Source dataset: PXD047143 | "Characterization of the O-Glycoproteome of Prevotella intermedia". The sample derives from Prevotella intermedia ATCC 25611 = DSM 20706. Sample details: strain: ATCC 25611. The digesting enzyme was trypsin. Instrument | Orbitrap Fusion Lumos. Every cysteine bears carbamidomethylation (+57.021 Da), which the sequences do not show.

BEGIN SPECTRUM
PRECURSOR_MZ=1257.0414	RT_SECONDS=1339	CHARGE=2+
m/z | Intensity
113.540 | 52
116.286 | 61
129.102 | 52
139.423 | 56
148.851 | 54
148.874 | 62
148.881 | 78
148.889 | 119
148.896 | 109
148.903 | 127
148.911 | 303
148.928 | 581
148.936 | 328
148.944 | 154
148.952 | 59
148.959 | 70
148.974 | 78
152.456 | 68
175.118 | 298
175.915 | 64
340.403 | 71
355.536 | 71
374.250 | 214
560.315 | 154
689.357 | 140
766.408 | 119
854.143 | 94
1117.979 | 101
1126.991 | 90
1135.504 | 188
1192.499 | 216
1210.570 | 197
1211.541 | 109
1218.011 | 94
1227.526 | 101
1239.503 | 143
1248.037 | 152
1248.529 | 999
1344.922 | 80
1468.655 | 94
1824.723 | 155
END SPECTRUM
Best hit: NESCGGHFREEYQTEEGEAKR (0.90)
Modifications: only the fixed ones; Elemental formula: C102H153N33O40S; Monoisotopic mass: 2512.0673 Da; Error: +0.4 ppm; Explained intensity: 42%; Cleavages seen: 7 of 20; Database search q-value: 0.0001; Protein's organism: Prevotella intermedia; Measured neutral mass: 2512.068 Da
Peak assignments: 175.118 [y1]; 374.250 [y3]; 560.315 [y5]; 689.357 [y6]; 1210.570 [y10]; 1468.655 [y12]; 1135.504 [y19^2]; 1824.723 [b15]; 1126.991 [y19-NH3^2]; 1248.037 [p-H2O^2]; 1248.529 [p-NH3^2]